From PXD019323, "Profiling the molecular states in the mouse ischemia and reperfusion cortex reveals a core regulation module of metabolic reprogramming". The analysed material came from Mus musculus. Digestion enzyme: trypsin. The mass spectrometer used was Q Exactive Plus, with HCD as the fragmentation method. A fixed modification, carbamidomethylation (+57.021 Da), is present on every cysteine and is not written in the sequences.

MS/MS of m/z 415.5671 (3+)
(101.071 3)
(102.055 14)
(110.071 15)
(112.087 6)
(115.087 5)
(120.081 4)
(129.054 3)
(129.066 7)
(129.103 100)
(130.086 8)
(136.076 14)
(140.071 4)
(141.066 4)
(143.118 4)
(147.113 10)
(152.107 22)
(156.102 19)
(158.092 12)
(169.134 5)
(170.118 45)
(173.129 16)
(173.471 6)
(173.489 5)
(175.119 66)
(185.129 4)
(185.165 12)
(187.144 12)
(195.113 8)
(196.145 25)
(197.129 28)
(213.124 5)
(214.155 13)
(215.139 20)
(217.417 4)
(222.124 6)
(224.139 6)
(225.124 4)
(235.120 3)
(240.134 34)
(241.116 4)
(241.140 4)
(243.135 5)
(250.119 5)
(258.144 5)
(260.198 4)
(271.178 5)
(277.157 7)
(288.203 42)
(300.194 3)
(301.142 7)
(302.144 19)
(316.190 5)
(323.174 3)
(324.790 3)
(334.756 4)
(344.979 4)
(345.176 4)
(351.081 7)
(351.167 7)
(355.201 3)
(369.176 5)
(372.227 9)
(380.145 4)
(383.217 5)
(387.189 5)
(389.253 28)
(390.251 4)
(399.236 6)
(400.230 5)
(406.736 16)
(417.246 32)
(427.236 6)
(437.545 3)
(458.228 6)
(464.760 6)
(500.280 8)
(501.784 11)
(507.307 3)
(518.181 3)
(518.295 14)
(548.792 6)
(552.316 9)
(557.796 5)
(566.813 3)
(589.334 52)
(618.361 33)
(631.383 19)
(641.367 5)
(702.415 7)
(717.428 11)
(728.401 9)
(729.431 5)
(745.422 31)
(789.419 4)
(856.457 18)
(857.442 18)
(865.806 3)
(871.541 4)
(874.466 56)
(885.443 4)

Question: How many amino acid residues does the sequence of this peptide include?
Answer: 9 residues.

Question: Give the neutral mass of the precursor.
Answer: It is 1243.679 Da, since (m/z − 1.00728) × 3 gives that value.

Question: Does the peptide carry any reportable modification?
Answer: Yes, specifically hydroxyisobutyrylation on K6.

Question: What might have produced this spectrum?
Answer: LEKENK(+86.04)ELR
Estimated confidence: highly likely
Other possibilities: -

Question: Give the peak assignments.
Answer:
* 175.119 = y1
* 288.203 = y2
* 417.246 = y3
* 631.383 = y4
* 316.190 = y4^2+
* 745.422 = y5
* 874.466 = y6
* 501.784 = y7^2+
* 243.135 = b2
* 158.092 = y1-NH3
* 271.178 = y2-NH3
* 399.236 = y3-H2O
* 728.401 = y5-NH3
* 856.457 = y6-H2O
* 857.442 = y6-NH3
* 557.796 = y8-NH3^2+
* 225.124 = b2-H2O
* 215.139 = a2
* 369.176 = int EKE-H2O
* 387.189 = int EKE
* 458.228 = int ENK(+86.04)
* 102.055 = imm(E)
* 112.087 = imm(R-NH3)